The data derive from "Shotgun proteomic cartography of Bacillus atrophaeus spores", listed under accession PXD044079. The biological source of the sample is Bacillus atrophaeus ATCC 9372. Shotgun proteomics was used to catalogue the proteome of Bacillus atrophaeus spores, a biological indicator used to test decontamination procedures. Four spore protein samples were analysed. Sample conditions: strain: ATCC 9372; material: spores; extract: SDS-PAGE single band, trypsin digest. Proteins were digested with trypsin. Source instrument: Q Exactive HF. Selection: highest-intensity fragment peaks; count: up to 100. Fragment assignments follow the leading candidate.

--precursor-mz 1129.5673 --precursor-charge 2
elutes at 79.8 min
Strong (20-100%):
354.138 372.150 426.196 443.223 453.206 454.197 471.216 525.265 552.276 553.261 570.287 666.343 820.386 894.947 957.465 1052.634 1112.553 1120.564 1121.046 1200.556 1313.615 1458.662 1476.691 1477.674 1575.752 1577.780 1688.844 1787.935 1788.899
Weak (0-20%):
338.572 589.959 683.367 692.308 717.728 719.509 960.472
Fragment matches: 354.138 (b4-H2O+) | 372.150 (b4+) | 443.223 (a5+) | 453.206 (b5-H2O+) | 454.197 (b5-NH3+) | 471.216 (b5+) | 552.276 (b6-H2O+) | 553.261 (b6-NH3+) | 570.287 (b6+) | 666.343 (b7-NH3+) | 683.367 (b7+) | 692.308 (y6+) | 957.465 (y8+) | 1120.564 (p-H2O++) | 1121.046 (p-NH3++) | 1200.556 (y10+) | 1313.615 (y11+) | 1458.662 (y12-H2O+) | 1476.691 (y12+) | 1575.752 (y13+) | 1688.844 (y14+) | 1787.935 (y15+)
Rank 1: EGANVVIVYLNEHKDAEETK
Match confidence: probable
Calculated mass: 2257.1226 Da | Matched intensity: 72% | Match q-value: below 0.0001 | Protein match: Oxidoreductase (BATR1942_02850, A0ABM5LUI0) | Position in protein: 64-83 | Taxon: Bacillus atrophaeus | Measured neutral mass: 2257.120 Da